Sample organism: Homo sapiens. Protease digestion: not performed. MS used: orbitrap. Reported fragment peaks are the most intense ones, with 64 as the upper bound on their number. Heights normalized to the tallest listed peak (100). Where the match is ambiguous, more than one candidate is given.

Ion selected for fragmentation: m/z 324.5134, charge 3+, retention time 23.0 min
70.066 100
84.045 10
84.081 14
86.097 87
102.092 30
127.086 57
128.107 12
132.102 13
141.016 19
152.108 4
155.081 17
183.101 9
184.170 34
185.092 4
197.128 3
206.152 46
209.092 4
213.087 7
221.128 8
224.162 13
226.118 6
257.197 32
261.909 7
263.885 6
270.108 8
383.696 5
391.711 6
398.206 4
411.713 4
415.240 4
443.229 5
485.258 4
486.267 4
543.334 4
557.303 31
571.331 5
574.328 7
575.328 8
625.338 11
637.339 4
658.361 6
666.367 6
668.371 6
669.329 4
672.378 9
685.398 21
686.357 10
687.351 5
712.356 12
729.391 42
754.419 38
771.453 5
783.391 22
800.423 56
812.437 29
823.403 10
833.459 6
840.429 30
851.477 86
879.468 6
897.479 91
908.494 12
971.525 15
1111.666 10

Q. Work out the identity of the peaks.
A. 132.102 [y1 +L], 574.328 [y5], 155.081 [b2 +GP], 270.108 [b3 +D], 398.206 [b4 +K], 625.338 [b6 +AR], 840.429 [b8 +SQ], 486.267 [y4-NH3], 557.303 [y5-NH3], 685.398 [y6-NH3], 800.423 [y7-NH3], 897.479 [y8-NH3], 226.118 [b5-H2O^2], 823.403 [b8-NH3], 411.713 [b8-H2O^2], 127.086 [a2], 812.437 [a8], 971.525 [precursor], 185.092 [internal-PD-CO], 213.087 [internal-PD], 70.066 [imm P], 84.045 [imm Q-NH3], 84.081 [imm K-NH3], 86.097 [imm L/I]

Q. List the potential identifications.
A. GPDKARSQL - firm

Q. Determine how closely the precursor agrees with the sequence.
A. The error is -1.3 ppm, given a calculated m/z of 324.5138.